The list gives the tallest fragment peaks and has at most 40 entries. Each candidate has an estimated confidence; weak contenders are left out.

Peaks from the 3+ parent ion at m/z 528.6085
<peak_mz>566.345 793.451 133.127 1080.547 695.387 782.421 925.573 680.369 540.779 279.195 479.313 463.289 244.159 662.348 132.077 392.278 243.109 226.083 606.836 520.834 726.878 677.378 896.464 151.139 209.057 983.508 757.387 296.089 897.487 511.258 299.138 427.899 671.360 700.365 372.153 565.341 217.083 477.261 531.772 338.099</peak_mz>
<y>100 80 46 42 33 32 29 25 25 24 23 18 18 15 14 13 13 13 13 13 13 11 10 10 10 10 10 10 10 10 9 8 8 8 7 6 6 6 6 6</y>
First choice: NQEK[Label:2H(4)]PSNSESSLGAK[Label:2H(4)]
Confidence: firm
Modifications: a SILAC label on K4 and a SILAC label on K15
Molecular formula: C63H98[2H]8N20O27
Monoisotopic mass: 1582.8038 Da
Bond coverage: 11 of 14
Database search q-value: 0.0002
Source protein: Nuclear speckle splicing regulatory protein 1 (NSRP1, Q9H0G5)
Residues: 485-499
Organism: Homo sapiens
Precursor neutral mass: 1582.804 Da
Explained peaks: 133.13 (y1-H2O), 151.14 (y1), 217.08 (int(SE)), 226.08 (b2-NH3), 243.11 (b2), 279.20 (y3), 372.15 (b3), 392.28 (y4), 479.31 (y5), 531.77 (y11-H2O²⁺), 540.78 (y11²⁺), 566.35 (y6), 606.84 (y12²⁺), 662.35 (y13-H2O²⁺), 671.36 (y13²⁺), 677.38 (y7-H2O), 695.39 (y7), 726.88 (y14-NH3²⁺), 782.42 (y8), 896.46 (y9), 1080.55 (y11)

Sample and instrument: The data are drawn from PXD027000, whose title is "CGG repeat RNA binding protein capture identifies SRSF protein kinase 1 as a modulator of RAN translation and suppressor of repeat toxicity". In terms of species, the sample is from Homo sapiens. Digest: trypsin. These are HCD spectra acquired on Orbitrap Fusion.